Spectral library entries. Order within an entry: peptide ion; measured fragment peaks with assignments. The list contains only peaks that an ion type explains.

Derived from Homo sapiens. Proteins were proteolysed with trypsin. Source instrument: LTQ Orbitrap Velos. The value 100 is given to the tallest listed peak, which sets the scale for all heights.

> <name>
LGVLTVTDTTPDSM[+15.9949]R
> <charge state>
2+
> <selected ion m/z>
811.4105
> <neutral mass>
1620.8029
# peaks
m/z 171.112: 21 = b2
m/z 175.118: 10 = y1
m/z 270.180: 66 = b3
m/z 300.118: 6 = int PDS
m/z 345.186: 51 = y3-CH4SO
m/z 371.226: 7 = int GVLT
m/z 409.189: 9 = y3
m/z 466.301: 20 = b5-H2O
m/z 557.270: 36 = y5-CH4SO
m/z 621.264: 26 = y5
m/z 759.361: 60 = y7-CH4SO
m/z 823.354: 20 = y7
m/z 874.386: 28 = y8-CH4SO
m/z 938.389: 8 = y8
m/z 975.434: 100 = y9-CH4SO
m/z 1039.433: 45 = y9
m/z 1074.510: 47 = y10-CH4SO
m/z 1138.500: 20 = y10
m/z 1175.547: 45 = y11-CH4SO
m/z 1239.559: 8 = y11
//
Certainty: 99%

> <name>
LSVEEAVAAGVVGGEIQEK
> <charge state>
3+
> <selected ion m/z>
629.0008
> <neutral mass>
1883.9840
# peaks
m/z 147.112: 6 = y1
m/z 159.076: 6 = int GE-CO
m/z 187.070: 13 = int GE
m/z 187.107: 4 = int SV
m/z 201.123: 7 = b2
m/z 240.097: 15 = int QE-H2O
m/z 241.081: 7 = int EE-H2O
m/z 242.148: 20 = int IQ
m/z 244.092: 34 = int GGE
m/z 258.108: 18 = int QE
m/z 258.144: 13 = y2-H2O
m/z 259.091: 11 = int EE
m/z 276.154: 14 = y2
m/z 312.119: 5 = int EEA-H2O
m/z 327.202: 4 = int AGVV
m/z 330.129: 18 = int EEA
m/z 343.161: 7 = int VGGE
m/z 357.174: 14 = int GGEI
m/z 371.191: 6 = int EIQ
m/z 386.205: 30 = y3-H2O
m/z 387.185: 33 = y3-NH3
m/z 404.213: 18 = y3
m/z 517.297: 24 = y4
m/z 646.342: 5 = y5
m/z 686.335: 7 = y6-NH3
m/z 703.358: 27 = y6
m/z 728.379: 16 = b7
m/z 760.382: 100 = y7
m/z 799.414: 15 = b8
m/z 859.454: 33 = y8
m/z 909.461: 5 = b10-H2O
//
Certainty: 99%

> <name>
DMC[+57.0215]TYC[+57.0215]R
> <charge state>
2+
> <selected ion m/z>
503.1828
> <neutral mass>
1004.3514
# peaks
m/z 74.061: 15 = immonium T
m/z 88.040: 21 = a1
m/z 104.053: 20 = immonium M
m/z 112.088: 19 = immonium R-NH3
m/z 133.043: 47 = immonium C(cam)
m/z 136.075: 68 = immonium Y
m/z 175.118: 76 = y1
m/z 219.080: 100 = a2
m/z 335.151: 13 = y2
m/z 498.213: 40 = y3
m/z 599.259: 56 = y4
m/z 759.300: 48 = y5
//
Certainty: 98%

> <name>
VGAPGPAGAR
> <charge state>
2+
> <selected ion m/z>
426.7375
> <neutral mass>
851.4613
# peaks
m/z 70.066: 100 = immonium P
m/z 72.082: 46 = immonium V
m/z 101.071: 4 = int GA-CO
m/z 112.087: 4 = immonium R-NH3
m/z 127.087: 21 = int PG-CO
m/z 129.065: 1 = int GA
m/z 129.102: 6 = a2
m/z 141.102: 8 = int AP-CO
m/z 155.081: 26 = int PG
m/z 157.097: 62 = b2
m/z 158.091: 2 = y1-NH3
m/z 169.097: 4 = int AP
m/z 175.119: 15 = y1
m/z 226.118: 5 = int GAP
m/z 228.134: 5 = b3
m/z 236.137: 37 = y5^2
m/z 252.134: 2 = int PGP
m/z 264.648: 2 = y6^2
m/z 297.156: 1 = int PAGA
m/z 303.178: 8 = y3
m/z 313.174: 32 = y7^2
m/z 323.171: 2 = int APGP
m/z 374.213: 11 = y4
m/z 380.192: 1 = int PGPAG
m/z 451.228: 2 = int PGPAGA
m/z 454.239: 2 = y5-NH3
m/z 471.266: 23 = y5
m/z 511.265: 3 = y6-NH3
m/z 528.288: 46 = y6
m/z 608.315: 2 = y7-NH3
m/z 625.340: 29 = y7
m/z 696.379: 1 = y8
m/z 753.401: 8 = y9
//
Certainty: 99%